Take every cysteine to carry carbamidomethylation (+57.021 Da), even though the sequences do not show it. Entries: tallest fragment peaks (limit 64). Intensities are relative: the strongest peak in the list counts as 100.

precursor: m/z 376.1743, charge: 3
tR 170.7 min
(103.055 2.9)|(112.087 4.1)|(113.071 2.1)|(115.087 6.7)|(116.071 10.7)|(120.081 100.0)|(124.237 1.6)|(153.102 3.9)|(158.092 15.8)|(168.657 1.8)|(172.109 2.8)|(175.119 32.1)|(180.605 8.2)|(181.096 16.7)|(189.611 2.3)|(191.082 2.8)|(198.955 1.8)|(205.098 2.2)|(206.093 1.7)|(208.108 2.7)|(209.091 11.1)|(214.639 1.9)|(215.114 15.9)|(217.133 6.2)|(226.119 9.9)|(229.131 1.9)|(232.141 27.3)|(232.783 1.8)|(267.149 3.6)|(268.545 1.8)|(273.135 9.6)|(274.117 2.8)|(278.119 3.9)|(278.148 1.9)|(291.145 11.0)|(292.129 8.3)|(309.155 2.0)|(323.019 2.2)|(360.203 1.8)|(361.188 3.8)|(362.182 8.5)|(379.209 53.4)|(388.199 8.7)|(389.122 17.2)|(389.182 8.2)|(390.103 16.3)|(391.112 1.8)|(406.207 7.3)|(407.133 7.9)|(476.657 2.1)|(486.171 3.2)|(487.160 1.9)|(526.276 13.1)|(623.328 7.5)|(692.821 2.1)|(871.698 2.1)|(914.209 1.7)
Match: QPT(+79.97)PPFFGR, probability 99%
Modifications: phosphorylation on T3; Chemical formula: C50H72N13O15P; Calculated mass: 1125.5008 Da; Precursor error: +0.2 ppm; Explained intensity: 70%; Taxon: Homo sapiens
Fragment ions: 112.087 (imm R-NH3), 120.081 (imm F), 158.092 (y1-NH3+), 175.119 (y1+), 205.098 (FG internal), 208.108 (b2-H2O+), 209.091 (b2-NH3+), 215.114 (y2-NH3+), 226.119 (b2+), 232.141 (y2+), 309.155 (b3-H3PO4+), 362.182 (y3-NH3+), 379.209 (y3+), 389.122 (b3-H2O+), 390.103 (b3-NH3+), 406.207 (b4-H3PO4+), 407.133 (b3+), 486.171 (b4-H2O+), 487.160 (b4-NH3+), 526.276 (y4+), 623.328 (y5+)

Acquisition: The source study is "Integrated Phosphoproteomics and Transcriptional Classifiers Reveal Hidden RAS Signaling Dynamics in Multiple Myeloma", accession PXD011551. The sample under study is from Homo sapiens. Experimental condition: health: multiple myeloma; strain: MM.1S; extract: phosphopeptide enrichment (Fe3+-IMAC). Proteolysis: trypsin. MS/MS on Q Exactive Plus, fragmentation by HCD.